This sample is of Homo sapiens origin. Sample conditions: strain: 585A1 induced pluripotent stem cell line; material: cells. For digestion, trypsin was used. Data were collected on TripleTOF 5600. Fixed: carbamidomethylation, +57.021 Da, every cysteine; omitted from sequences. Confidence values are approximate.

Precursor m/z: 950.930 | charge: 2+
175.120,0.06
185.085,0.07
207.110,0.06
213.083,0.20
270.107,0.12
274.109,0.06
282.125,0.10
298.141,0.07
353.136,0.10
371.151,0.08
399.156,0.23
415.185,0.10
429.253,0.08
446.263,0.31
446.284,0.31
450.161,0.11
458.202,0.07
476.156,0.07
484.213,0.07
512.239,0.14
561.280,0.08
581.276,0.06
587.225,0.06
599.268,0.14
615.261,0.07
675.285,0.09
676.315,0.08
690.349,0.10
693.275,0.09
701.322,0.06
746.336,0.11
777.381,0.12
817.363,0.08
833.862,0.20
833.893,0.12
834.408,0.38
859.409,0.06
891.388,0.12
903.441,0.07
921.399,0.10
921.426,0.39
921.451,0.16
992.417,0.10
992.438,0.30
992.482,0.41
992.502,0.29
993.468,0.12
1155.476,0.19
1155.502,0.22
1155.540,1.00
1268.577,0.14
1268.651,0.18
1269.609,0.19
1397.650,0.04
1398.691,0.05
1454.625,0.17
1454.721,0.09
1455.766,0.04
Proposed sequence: FSPDGELYASGSEDGTLR
Reliability: almost certain
Modifications: none | Formula: C81H121N21O32 | Matched intensity: 46% | Bonds covered: 10 of 17 | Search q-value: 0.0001 | Measured neutral mass: 1899.845 Da
Assignments: y11 1155.54; y10 992.48; y9 921.43; y8 834.41; y4 446.28; internal-PDGE 399.16; internal-PDGEL 512.24; y16++ 833.89; y7 777.38; b8-H2O 891.39; b7 746.34; internal-DGEL 415.19; y6 690.35; y4-NH3 429.25; y8-NH3 817.36; y9-H2O 903.44; internal-GSE 274.11; y1 175.12; a2 207.11; y13 1397.65